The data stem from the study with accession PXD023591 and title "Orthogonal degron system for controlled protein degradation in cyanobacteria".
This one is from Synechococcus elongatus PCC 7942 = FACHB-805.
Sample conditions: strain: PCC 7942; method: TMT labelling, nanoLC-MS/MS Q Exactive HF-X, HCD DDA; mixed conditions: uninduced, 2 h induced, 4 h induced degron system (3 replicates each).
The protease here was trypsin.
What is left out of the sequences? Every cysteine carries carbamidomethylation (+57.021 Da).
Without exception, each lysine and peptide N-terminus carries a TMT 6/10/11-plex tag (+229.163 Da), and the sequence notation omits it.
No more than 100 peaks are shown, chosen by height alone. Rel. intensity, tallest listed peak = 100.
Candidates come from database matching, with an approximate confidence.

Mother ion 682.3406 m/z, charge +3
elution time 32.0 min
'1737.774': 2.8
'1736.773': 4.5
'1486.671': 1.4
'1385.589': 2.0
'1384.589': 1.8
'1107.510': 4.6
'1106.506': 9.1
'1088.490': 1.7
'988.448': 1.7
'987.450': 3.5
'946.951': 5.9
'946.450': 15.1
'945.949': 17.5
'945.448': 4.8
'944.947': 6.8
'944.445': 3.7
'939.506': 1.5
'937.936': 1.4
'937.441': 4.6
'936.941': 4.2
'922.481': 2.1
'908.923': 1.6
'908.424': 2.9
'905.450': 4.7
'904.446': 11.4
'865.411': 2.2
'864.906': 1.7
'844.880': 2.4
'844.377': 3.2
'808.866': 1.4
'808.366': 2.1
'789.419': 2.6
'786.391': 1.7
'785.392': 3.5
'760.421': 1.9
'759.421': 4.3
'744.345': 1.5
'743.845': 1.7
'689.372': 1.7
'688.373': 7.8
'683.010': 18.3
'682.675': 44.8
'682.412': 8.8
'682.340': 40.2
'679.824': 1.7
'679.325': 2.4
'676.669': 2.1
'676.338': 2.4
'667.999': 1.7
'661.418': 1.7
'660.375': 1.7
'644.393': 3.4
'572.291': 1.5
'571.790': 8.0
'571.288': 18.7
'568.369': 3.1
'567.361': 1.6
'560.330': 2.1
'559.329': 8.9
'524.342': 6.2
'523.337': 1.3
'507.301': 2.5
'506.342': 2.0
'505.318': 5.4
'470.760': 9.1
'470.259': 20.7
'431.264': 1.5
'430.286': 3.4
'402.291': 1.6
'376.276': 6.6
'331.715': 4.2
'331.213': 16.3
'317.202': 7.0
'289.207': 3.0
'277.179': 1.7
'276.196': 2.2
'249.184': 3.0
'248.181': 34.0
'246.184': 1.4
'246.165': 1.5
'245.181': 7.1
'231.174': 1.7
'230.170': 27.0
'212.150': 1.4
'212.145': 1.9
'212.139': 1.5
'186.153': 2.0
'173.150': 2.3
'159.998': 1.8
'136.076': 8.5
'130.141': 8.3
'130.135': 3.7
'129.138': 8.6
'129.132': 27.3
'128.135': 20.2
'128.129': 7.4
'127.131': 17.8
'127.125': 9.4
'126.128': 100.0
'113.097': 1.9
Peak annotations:
  376.276 y1
  505.318 y2
  661.418 y3
  331.213 y3++
  939.506 y5
  470.259 y5++
  571.288 y7++
  679.325 y9++
  1486.671 y10
  743.845 y10++
  808.366 y11++
  864.906 y12++
  317.202 b1
  430.286 b2
  559.329 b3
  688.373 b4
  789.419 b5
  904.446 b6
  1106.506 b8
  1384.589 b10
  644.393 y3-NH3
  759.421 y4-NH3
  922.481 y5-NH3
  1088.490 b8-H2O
  289.207 a1
  402.291 a2
  660.375 a4
  676.338 p-H2O+++
  682.340 p+++
  136.076 immonium Y
  230.170 cleaved tag
  126.128 reporter ion
  127.125 reporter ion
  127.131 reporter ion
  128.129 reporter ion
  128.135 reporter ion
  129.132 reporter ion
  129.138 reporter ion
  130.135 reporter ion
  130.141 reporter ion
  231.174 cleaved tag 13C
  331.715 y3++ 13C
  470.760 y5++ 13C
  560.330 b3 13C
  571.790 y7++ 13C
  572.291 y7++ 13C2
  676.669 p-H2O+++ 13C
  679.824 y9++ 13C
  682.675 p+++ 13C
  683.010 p+++ 13C2
  689.372 b4 13C
  744.345 y10++ 13C
  760.421 y4-NH3 13C
  808.866 y11++ 13C
  865.411 y12++ 13C
  905.450 b6 13C
  1107.510 b8 13C
  1385.589 b10 13C
Hits:
1. SLEETDSDYDREK: confident
Modifications: only the fixed ones
Molecular formula: C80[13C]8H139N19[15N]2O34
Theoretical neutral mass: 2044.0002 Da
Mass error: -0.1 ppm
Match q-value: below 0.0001
Protein: Chaperonin GroEL 2 (groEL2, Q5N3T6)
Protein positions: 351-363
Organism: Synechococcus sp.
Neutral mass: 2044.000 Da
Order not fixed by the main ion series: S7-D8, Y9-D10